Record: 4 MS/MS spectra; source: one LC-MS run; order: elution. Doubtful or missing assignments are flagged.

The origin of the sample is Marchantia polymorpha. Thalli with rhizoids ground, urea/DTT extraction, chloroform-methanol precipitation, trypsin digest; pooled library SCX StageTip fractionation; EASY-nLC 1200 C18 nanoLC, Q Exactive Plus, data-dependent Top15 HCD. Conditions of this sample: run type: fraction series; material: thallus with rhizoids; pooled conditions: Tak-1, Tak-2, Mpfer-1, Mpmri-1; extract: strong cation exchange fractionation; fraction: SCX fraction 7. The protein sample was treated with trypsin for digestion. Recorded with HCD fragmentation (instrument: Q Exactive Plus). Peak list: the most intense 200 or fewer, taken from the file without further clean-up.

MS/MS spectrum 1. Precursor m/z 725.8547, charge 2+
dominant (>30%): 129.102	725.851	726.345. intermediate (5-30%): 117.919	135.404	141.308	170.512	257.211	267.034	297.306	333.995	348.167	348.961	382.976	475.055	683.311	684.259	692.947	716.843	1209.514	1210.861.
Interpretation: KLKEDSSSDENAK - 60%
Fragment matches:
  129.10 y1-H2O
  716.84 parent-H2O(2+)
  725.85 parent(2+)
  1209.51 y11

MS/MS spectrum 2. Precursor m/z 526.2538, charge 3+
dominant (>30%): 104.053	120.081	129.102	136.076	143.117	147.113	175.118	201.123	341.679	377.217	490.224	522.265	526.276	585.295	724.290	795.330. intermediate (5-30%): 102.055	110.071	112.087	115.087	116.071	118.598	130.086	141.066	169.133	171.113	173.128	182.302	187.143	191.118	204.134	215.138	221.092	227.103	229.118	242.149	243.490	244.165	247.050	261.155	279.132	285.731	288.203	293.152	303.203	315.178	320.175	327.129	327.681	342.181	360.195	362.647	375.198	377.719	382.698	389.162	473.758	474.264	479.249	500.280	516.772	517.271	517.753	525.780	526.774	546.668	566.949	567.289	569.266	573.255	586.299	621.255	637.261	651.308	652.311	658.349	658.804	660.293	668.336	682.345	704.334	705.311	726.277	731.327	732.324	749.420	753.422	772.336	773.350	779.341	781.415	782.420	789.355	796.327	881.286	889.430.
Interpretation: no reliable match

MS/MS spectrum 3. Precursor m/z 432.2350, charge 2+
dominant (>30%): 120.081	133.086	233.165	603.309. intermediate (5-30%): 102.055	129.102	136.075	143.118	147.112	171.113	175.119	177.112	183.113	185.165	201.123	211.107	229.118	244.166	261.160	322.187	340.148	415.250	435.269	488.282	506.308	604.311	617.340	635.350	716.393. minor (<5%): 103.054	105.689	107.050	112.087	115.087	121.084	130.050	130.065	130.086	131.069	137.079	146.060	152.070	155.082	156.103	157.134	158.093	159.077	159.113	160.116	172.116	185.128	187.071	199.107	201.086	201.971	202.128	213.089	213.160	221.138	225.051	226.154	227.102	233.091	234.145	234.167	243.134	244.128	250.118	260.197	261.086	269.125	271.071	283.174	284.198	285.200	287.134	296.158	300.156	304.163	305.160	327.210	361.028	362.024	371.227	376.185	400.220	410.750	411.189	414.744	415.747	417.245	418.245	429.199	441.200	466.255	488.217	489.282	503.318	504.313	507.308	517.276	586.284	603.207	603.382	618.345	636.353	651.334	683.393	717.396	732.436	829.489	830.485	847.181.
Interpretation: FLDAIER - 60%; else FLDALER - 30%
Fragment matches for the leading candidate:
  102.06 E immonium
  112.09 R-NH3 immonium
  120.08 F immonium
  121.08 F immonium+i
  157.13 int. AI-CO
  158.09 y1-NH3
  159.08 int. DA-CO
  175.12 y1
  185.13 int. AI
  187.07 int. DA
  201.12 int. LD-CO
  202.13 int. LD-CO+i
  229.12 int. LD
  233.17 a2
  234.17 a2+i
  243.13 int. IE
  261.16 b2
  287.13 y2-NH3
  300.16 int. LDA
  304.16 y2
  376.19 b3
  400.22 y3-NH3
  417.25 y3
  418.25 y3+i
  429.20 int. DAIE
  488.28 y4
  489.28 y4+i
  586.28 y5-NH3
  603.31 y5
  604.31 y5+i
  716.39 y6
  717.40 y6+i

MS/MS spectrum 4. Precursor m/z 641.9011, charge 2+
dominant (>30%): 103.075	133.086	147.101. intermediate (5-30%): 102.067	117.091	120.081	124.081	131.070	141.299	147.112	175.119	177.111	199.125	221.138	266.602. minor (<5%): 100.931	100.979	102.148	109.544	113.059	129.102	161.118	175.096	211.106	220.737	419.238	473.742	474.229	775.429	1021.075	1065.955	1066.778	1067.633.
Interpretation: unknown